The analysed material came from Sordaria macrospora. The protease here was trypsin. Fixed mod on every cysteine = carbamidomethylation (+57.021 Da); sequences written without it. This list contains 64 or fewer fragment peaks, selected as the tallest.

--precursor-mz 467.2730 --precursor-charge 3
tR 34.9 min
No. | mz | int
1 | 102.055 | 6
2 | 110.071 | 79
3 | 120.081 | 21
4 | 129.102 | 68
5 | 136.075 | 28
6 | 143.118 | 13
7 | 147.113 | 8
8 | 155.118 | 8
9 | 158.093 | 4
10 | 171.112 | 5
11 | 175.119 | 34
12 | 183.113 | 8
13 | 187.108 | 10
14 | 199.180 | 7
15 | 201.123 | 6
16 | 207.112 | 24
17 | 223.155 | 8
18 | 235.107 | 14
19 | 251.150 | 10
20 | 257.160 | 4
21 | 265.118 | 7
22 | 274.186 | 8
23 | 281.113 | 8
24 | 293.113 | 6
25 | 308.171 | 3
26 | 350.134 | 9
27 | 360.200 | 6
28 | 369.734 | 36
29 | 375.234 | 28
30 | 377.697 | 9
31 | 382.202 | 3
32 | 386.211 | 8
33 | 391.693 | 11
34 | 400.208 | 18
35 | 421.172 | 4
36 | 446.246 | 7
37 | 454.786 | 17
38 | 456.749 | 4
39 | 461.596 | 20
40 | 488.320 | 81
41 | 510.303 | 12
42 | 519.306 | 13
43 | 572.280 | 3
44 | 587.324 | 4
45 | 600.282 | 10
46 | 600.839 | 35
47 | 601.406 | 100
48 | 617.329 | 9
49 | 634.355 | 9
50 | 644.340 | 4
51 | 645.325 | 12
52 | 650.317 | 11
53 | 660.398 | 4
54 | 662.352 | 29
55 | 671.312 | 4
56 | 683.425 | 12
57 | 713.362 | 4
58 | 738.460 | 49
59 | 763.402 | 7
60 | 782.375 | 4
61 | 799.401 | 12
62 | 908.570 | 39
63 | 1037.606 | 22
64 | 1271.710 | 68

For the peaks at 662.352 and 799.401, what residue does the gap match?
A gap of 137.049 fits histidine (H), residue mass 137.059.

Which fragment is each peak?
175.119: y1 +R | 274.186: y2 +V | 375.234: y3 +T | 488.320: y4 +L | 601.406: y5 +L | 738.460: y6 +H | 369.734: y6 2+ | 908.570: y8 +GL | 454.786: y8 2+ | 1037.606: y9 +E | 519.306: y9 2+ | 600.839: y10 2+ +Y | 1271.710: y11 +A | 662.352: b6 | 799.401: b7 +H | 400.208: b7 2+ | 456.749: b8 2+ +L | 158.093: y1-NH3 | 257.160: y2-NH3 | 510.303: y9-H2O 2+ | 183.113: b2-NH3 | 644.340: b6-H2O | 645.325: b6-NH3 | 782.375: b7-NH3 | 391.693: b7-NH3 2+ | 634.355: a6 | 461.596: prec-NH3 3+ | 143.118: internal GL-CO | 171.112: internal GL | 201.123: internal TV | 207.112: internal AY-CO | 223.155: internal LH-CO | 235.107: internal AY | 251.150: internal LH | 265.118: internal YE-CO | 293.113: internal YE | 308.171: internal GLH | 350.134: internal YEG | 421.172: internal AYEG | 102.055: immonium E | 110.071: immonium H | 136.075: immonium Y

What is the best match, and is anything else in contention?
* KAYEGLHLLTVR: very strong

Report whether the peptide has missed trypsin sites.
The enzyme failed to cut after K1, giving a count of 1.

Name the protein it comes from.
PCI domain-containing protein (SMACR_06143, A0A8S8ZEF2), residues 219 to 230.